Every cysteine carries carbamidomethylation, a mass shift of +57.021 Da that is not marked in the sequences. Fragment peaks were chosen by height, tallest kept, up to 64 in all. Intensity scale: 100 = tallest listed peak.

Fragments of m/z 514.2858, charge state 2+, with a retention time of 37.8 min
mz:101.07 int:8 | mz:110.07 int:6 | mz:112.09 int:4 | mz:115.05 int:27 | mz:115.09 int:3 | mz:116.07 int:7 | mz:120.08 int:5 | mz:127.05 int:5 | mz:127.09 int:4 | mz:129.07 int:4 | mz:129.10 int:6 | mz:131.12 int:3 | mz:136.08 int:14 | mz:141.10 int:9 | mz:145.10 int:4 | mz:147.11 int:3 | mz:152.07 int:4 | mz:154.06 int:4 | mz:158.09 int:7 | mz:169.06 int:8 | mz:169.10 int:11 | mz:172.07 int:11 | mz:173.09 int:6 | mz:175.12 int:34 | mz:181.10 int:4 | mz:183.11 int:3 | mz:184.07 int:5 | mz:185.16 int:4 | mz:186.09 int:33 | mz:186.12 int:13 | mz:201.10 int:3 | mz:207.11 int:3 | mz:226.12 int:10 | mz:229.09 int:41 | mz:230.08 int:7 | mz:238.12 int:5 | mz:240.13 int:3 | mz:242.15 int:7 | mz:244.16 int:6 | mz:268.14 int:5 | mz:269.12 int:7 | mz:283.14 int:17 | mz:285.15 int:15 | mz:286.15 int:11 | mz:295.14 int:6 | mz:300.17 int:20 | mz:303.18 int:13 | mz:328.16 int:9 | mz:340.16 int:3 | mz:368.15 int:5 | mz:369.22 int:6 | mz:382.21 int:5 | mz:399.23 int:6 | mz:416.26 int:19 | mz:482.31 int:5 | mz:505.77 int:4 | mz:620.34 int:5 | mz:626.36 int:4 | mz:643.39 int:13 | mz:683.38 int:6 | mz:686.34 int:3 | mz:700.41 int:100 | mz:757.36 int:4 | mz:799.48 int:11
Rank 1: GGNVGQVLQR
Match probability: 99%
Precursor error: +0.0 ppm; Bonds covered: 7 of 9; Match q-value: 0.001; From protein: arginine kinase (Bm4166, A0A0H5S497); Location: 247-256; Organism: Brugia malayi; Neutral mass: 1026.557 Da; Order taken from the database: Q6-V7
Peak annotations:
| m/z | ion |
|---|---|
| 700.41 | y6 |
| 229.09 | b3 |
| 175.12 | y1 |
| 186.09 | GQ internal |
| 115.05 | b2 |
| 300.17 | a4 |
| 416.26 | y3 |
| 285.15 | VGQ internal |
| 303.18 | y2 |
| 643.39 | y5 |
| 286.15 | y2-NH3 |
| 172.07 | GN internal |
| 799.48 | y7 |
| 328.16 | b4 |
| 101.07 | Imm-Q |
| 158.09 | y1-NH3 |
| 242.15 | LQ internal |
| 683.38 | y6-NH3 |
| 399.23 | y3-NH3 |
| 368.15 | b5-NH3 |
| 505.77 | precursor-NH3++ |
| 626.36 | y5-NH3 |
| 112.09 | Imm-R-NH3 |
| 201.10 | a3 |

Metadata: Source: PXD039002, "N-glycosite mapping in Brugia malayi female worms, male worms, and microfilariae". Taxonomy: Brugia malayi. The sample: material: microfilariae; time: microfilariae; treatment: PNGase F deglycosylation in 18O water; extract: total tryptic peptides (no enrichment). For digestion, trypsin was used. MS/MS on Q Exactive, fragmentation by HCD.